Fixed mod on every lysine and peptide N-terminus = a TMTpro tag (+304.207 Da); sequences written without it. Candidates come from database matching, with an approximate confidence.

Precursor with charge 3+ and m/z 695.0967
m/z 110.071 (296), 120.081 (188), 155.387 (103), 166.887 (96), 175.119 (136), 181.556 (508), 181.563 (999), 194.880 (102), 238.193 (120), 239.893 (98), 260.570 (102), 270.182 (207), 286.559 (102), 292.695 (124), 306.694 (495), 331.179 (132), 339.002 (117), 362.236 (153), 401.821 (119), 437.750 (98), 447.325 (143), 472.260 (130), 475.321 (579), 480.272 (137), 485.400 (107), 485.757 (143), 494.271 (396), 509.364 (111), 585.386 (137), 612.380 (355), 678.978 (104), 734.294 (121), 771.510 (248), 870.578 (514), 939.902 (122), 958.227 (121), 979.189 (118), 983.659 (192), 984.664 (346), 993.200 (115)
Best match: GLHFNNLIVGLVLLTR - 0.99
Matched intensity: 49% | Bonds covered: 8 of 15 | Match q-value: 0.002 | Source protein: Ubiquitin carboxyl-terminal hydrolase 32 (USP32, Q8NFA0) | Protein positions: 74-89 | Precursor neutral mass: 2082.268 Da | Stretches of unproven order: F4-N6, G10-T15
Labelled peaks: 475.321: b2; 870.578: y8; 306.694: b3(2+); 494.271: b6(2+); 612.380: b3; 110.071: imm H; 771.510: y7; 270.182: internal-IVG; 983.659: y9; 120.081: imm F; 362.236: b1; 447.325: a2; 485.757: b6-NH3(2+); 175.119: y1; 292.695: y5-NH3(2+)

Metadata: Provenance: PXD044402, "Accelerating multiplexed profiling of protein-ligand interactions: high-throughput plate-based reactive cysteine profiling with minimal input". Biological source: Homo sapiens. Experimental condition: strain: HEK293T; material: cell lysate; extract: DBIA-labelled cysteine peptides, streptavidin enrichment. Digested with trypsin. Instrument used: Orbitrap Eclipse. Fragmentation used: HCD.